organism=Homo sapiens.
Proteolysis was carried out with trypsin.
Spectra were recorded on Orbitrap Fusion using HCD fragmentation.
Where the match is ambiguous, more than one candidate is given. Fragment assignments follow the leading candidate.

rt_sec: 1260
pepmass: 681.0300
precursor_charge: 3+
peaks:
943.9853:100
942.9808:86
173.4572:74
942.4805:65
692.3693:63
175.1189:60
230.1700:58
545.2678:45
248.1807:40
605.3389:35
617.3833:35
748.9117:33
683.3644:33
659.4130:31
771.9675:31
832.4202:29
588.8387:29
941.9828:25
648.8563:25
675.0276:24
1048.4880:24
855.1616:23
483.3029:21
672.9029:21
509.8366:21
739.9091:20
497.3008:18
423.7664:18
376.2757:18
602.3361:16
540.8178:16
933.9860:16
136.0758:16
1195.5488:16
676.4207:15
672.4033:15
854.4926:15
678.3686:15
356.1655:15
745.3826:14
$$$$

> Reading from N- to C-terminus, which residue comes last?
Arginine, written R.

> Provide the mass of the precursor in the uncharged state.
With 1.00728 as the proton mass, (m/z − 1.00728) × 3 = 2040.068 Da.

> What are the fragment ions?
b8++ (692.37), y1+ (175.12), tag ion (230.17), y5+ (545.27), b6++ (605.34), b9++ (748.91), b8-H2O++ (683.36), y8+ (832.42), b7++ (648.86), p-H2O+++ (675.03), y10+ (1048.49), b9-H2O++ (739.91), b4++ (497.30), b3++ (423.77), b5++ (540.82), b13++ (933.99), y11+ (1195.55), y7+ (745.38)

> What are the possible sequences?
(tmt)-K(tmt)VC(cam)FSESSLPTGDR, 99%

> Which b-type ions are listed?
b3, b4, b5, b6, b7, b8, b9 and b13.

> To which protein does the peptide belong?
Speriolin-like protein (SPATC1L, Q9H0A9), residues 160 to 173.

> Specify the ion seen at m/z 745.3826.
The ion observed at m/z 745.3826 is y7+. It represents the last 7 residues (SLPTGDR), charge 1+.

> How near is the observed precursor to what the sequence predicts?
Theory gives m/z 681.0311; the error is then -1.7 ppm.